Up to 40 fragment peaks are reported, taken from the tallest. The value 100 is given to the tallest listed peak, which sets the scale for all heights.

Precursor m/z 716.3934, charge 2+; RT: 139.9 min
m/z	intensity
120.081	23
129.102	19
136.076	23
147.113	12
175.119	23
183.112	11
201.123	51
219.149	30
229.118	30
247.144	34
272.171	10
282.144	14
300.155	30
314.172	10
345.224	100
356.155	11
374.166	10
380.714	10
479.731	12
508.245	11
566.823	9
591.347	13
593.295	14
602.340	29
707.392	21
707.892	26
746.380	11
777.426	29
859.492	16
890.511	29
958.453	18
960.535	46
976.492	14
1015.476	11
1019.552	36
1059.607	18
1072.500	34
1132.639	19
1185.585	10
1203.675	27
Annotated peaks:
- 147.113: y1
- 591.347: y5
- 777.426: y6
- 890.511: y7
- 1019.552: y8
- 1132.639: y9
- 566.823: y9^2+
- 1203.675: y10
- 602.340: y10^2+
- 229.118: b2
- 300.155: b3
- 129.102: y1-H2O
- 282.144: b3-H2O
- 201.123: a2
- 707.392: parent-H2O^2+
- 314.172: int ALE
- 707.892: parent-H2O^2+ isotope
Match: EVALELWNTTKK, probability 0.90
Chemical formula: C65H106N16O20
Calculated monoisotopic mass: 1430.7769 Da
Bond coverage: 7 of 11
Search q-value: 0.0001
Order not fixed by the main ion series: E1-V2, N8-K11
Probably co-isolated: SGTQVTAEVIAAASK [z=2] - b4 374.166, y9 859.492, y10 960.535, y11 1059.607

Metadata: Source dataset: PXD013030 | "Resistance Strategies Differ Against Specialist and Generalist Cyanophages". Sample conditions: organism: Synechococcus; treatment: cyanophage infection. Protease: trypsin. Spectra from Q Exactive, fragmentation method HCD.